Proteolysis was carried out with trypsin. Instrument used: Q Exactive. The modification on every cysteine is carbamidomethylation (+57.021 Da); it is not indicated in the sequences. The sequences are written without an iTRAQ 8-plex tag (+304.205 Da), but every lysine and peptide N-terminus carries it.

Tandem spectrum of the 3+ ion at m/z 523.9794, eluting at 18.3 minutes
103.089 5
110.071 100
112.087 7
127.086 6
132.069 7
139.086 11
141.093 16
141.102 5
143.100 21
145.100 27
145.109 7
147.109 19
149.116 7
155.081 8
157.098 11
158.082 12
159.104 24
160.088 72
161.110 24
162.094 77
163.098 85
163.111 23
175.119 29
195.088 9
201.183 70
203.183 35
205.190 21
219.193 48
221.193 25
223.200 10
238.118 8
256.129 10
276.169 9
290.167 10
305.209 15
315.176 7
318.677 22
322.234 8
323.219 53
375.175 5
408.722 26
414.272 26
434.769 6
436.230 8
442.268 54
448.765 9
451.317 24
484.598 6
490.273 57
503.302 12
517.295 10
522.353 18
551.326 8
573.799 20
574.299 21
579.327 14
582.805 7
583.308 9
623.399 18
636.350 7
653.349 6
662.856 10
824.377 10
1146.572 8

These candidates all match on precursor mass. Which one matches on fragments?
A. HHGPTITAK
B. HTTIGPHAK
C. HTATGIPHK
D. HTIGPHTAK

HHGPTITAK, candidate A. Ion types: b and y; matched: 8 for A, 3 for B, 2 for C and 4 for D.

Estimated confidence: very high
Assignments: 110.07: immonium H, 238.12: internal GPT-H2O, 256.13: internal GPT, 290.17: b2++, 305.21: cleaved tag, 318.68: b3++, 408.72: b5-H2O++, 414.27: a1, 442.27: b1, 451.32: y1, 522.35: y2, 551.33: a2, 579.33: b2, 623.40: y3, 636.35: b3